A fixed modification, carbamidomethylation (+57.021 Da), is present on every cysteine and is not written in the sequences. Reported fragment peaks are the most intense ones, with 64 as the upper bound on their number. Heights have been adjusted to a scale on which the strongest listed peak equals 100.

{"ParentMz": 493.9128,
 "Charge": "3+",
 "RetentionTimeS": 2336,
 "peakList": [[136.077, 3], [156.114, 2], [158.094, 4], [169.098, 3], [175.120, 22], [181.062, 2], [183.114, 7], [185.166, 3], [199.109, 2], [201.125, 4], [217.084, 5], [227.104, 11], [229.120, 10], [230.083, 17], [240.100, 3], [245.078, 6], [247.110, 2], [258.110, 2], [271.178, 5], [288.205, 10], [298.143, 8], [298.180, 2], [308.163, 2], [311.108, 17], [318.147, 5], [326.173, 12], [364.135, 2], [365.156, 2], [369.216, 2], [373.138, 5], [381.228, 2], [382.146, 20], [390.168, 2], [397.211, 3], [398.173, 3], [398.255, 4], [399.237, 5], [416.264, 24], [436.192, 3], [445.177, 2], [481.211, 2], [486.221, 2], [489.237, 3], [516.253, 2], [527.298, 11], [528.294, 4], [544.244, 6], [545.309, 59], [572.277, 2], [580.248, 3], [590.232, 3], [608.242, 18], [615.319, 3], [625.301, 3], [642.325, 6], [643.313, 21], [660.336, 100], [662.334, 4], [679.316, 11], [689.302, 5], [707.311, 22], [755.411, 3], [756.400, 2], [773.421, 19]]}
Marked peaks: imm Y at 136.077; y1-NH3 at 158.094; internal AP at 169.098; y1 at 175.120; internal PE-CO at 199.109; internal EV-CO at 201.125; internal DE-CO at 217.084; internal PE at 227.104; internal EV at 229.120; internal EQ-H2O at 240.100; internal DE at 245.078; b2-CH4SO at 247.110; internal EQ at 258.110; y2-NH3 at 271.178; y2 at 288.205; internal APE at 298.143; internal PEV-H2O at 308.163; b2 at 311.108; b3-CH4SO at 318.147; internal PEV at 326.173; b3-H2O at 364.135; internal DEQ at 373.138; b3 at 382.146; internal APEV at 397.211; y3-H2O at 398.255; y3-NH3 at 399.237; y3 at 416.264; internal M[+15.9949]APE at 445.177; internal LDEQ at 486.221; y4-H2O at 527.298; b5-CH4SO at 544.244; y4 at 545.309; a5 at 580.248; b5-H2O at 590.232; b5 at 608.242; y5-H2O at 642.325; y5-NH3 at 643.313; y5 at 660.336; a6 at 679.316; b6-H2O at 689.302; b6 at 707.311; y6-H2O at 755.411; y6-NH3 at 756.400; y6 at 773.421
Possible identities:
#1 YM[+15.9949]APEVLDEQIR (confident, 99%)
Modifications: oxidation on M2
Chemical formula: C64H102N16O22S
Calculated monoisotopic mass: 1478.7075 Da
Mass error: +6.1 ppm
Explained intensity: 88%
Source protein: Activin receptor type-1-like (ACVRL1, P37023)
Protein positions: 375-386
Taxon: Homo sapiens
Neutral mass: 1478.717 Da

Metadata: The sample derives from Homo sapiens. Proteins were digested with trypsin. Fragmentation used: HCD.